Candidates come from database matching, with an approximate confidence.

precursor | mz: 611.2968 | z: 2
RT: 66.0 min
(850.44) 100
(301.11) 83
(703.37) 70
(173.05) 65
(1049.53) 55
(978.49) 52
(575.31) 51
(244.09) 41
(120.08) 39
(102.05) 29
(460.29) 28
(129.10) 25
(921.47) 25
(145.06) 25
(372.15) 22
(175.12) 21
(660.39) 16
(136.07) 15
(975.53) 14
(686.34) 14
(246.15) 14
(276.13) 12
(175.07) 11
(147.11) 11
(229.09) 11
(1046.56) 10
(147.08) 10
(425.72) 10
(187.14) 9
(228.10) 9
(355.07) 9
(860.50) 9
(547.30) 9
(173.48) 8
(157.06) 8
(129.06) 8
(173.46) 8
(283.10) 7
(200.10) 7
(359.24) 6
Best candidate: [Carbamyl]-EAGAFQDTIAR [0.90]
Calculated monoisotopic mass: 1220.5786 Da; Share of listed intensity explained: 80%; Bonds covered: 10 of 10; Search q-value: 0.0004
Explained peaks:
* 102.05 = Imm-E
* 120.08 = Imm-F
* 129.06 = int AG
* 145.06 = a1
* 173.05 = b1
* 175.12 = y1
* 200.10 = int AGA
* 244.09 = b2
* 246.15 = y2
* 276.13 = int FQ
* 283.10 = b3-H2O
* 301.11 = b3
* 359.24 = y3
* 372.15 = b4
* 425.72 = y7(2+)
* 460.29 = y4
* 575.31 = y5
* 686.34 = y6-NH3
* 703.37 = y6
* 850.44 = y7
* 921.47 = y8
* 978.49 = y9
* 1049.53 = y10

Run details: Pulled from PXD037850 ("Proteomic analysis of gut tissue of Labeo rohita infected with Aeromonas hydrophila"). The analysed material came from Labeo rohita. Conditions of this sample: material: intestine tissue; treatment: vehicle (PBS injection); time: 48 hours post infection. Cleavage enzyme: trypsin. The instrument was Orbitrap Fusion, and the fragmentation method was HCD.